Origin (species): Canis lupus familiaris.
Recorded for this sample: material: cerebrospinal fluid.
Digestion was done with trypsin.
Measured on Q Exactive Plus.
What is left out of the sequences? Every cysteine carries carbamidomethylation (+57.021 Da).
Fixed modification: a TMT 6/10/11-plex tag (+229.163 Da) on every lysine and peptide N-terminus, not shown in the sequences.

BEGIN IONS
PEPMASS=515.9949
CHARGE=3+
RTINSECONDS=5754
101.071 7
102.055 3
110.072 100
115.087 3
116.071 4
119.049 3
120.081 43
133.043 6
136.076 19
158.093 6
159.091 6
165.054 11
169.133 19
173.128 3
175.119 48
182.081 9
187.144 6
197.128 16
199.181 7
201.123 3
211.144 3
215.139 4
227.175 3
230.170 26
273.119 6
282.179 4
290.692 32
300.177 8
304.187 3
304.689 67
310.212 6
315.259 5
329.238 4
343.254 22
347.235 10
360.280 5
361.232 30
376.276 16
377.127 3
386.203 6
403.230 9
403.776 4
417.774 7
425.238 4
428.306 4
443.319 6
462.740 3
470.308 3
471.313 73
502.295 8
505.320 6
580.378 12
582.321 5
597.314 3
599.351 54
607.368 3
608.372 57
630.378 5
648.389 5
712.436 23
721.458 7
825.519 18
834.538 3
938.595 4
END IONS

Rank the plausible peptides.
1. LQHLILPVLDR | 99%

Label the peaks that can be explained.
101.071 = imm. Q, 110.072 = imm. H, 158.093 = y_1-NH3, 169.133 = internal PV-CO, 175.119 = y_1, 197.128 = internal PV, 199.181 = internal LI-CO, 211.144 = internal LP, 227.175 = internal LI, 230.170 = whole tag, 273.119 = y_2-NH3, 300.177 = y_5^2, 304.689 = b_3^2, 310.212 = internal LPV, 315.259 = a_1, 343.254 = b_1, 361.232 = b_4^2, 386.203 = y_3-NH3, 403.230 = y_3, 417.774 = b_5^2, 425.238 = internal PVLD, 443.319 = a_2, 471.313 = b_2, 502.295 = y_4, 580.378 = a_3, 582.321 = y_5-NH3, 599.351 = y_5, 608.372 = b_3, 712.436 = y_6, 721.458 = b_4, 825.519 = y_7, 834.538 = b_5, 938.595 = y_8

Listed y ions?
y1, y3, y4, y5, y6, y7 and y8.

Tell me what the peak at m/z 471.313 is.
The peak at m/z 471.313 is b_2: the first 2 residues (LQ), charge 1+.